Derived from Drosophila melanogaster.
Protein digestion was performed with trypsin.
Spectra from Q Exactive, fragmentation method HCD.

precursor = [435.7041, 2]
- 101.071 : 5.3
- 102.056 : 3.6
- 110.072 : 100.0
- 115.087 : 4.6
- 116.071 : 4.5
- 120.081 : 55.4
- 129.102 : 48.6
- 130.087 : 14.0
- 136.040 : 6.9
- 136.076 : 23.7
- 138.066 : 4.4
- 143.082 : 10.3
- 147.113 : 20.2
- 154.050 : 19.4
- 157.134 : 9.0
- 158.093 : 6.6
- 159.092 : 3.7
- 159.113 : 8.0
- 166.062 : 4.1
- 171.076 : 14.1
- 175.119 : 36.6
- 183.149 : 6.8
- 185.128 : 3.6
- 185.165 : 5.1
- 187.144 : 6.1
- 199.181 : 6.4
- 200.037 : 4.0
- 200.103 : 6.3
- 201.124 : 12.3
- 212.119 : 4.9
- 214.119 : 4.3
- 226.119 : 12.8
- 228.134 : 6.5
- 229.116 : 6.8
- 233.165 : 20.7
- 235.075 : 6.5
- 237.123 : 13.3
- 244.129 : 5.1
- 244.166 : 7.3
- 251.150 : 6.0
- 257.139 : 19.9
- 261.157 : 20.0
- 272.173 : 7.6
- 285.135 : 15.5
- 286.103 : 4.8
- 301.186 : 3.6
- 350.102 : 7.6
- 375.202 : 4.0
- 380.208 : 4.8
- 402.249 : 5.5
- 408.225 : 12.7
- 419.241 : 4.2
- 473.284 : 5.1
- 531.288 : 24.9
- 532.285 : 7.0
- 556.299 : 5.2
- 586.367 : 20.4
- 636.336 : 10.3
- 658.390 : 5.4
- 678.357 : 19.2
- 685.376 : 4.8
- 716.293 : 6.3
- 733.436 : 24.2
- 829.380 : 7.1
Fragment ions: 120.081 (imm(F)), 129.102 (y1-H2O), 147.113 (y1), 261.157 (y2), 171.076 (b2-CH4SO), 130.087 (y1-NH3), 408.225 (y3), 636.336 (y5), 350.102 (b3), 235.075 (b2), 244.129 (y2-NH3), 286.103 (b3-CH4SO)
Peptide candidates:
1. SM[+15.9949]DIFNK: secure
Intensity explained: 27%
Bonds covered: 5 of 6
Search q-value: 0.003
Peptide ends: one end was not made by the enzyme